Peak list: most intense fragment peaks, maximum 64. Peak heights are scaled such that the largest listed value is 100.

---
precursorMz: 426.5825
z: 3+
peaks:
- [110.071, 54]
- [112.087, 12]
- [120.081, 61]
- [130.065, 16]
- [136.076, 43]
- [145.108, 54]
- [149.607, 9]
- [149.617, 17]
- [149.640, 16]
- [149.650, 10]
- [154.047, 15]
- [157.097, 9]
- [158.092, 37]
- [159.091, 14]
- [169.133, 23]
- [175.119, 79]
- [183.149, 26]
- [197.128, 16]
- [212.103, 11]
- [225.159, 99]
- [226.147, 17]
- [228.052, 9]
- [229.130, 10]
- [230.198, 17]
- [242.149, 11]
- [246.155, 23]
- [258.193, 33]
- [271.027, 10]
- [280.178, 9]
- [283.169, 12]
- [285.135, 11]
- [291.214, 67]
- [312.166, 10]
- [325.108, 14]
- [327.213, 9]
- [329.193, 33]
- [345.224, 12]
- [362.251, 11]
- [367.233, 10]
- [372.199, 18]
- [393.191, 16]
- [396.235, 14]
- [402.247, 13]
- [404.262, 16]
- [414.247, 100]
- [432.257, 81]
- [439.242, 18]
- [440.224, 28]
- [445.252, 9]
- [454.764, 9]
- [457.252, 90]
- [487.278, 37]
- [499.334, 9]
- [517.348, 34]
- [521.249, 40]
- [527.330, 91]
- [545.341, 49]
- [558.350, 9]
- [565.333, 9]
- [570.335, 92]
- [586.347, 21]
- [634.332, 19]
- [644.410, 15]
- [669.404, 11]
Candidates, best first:
1) [iTRAQ4plex]-LSSLVIQM[Oxidation]AR, 0.99
Modified residues: an iTRAQ 4-plex tag on the N-terminus and oxidation on M8; Chemical formula: C52[13C]3H100N15[15N]O16S; Share of listed intensity explained: 54%; Backbone bonds with an ion: 9 of 9; Order not fixed by the main ion series: none
Matched peaks: imm(R-NH3) at 112.087 | intact tag at 145.108 | y1-NH3 at 158.092 | y1 at 175.119 | y2-NH3 at 229.130 | a1 at 230.198 | y2 at 246.155 | b1 at 258.193 | b2-H2O at 327.213 | y3-CH4SO at 329.193 | b2 at 345.224 | y3 at 393.191 | a3 at 404.262 | b3-H2O at 414.247 | b3 at 432.257 | y4-CH4SO at 457.252 | a4 at 517.348 | y4 at 521.249 | b4-H2O at 527.330 | b4 at 545.341 | y5-CH4SO at 570.335 | y5 at 634.332 | b5 at 644.410 | y6-CH4SO at 669.404

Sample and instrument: Derived from Mus musculus. Sample conditions: material: sperm; itraq mix: Cmtm4 knockout and wild type. Proteins were subjected to digestion with trypsin. What were the spectra measured on? Q Exactive.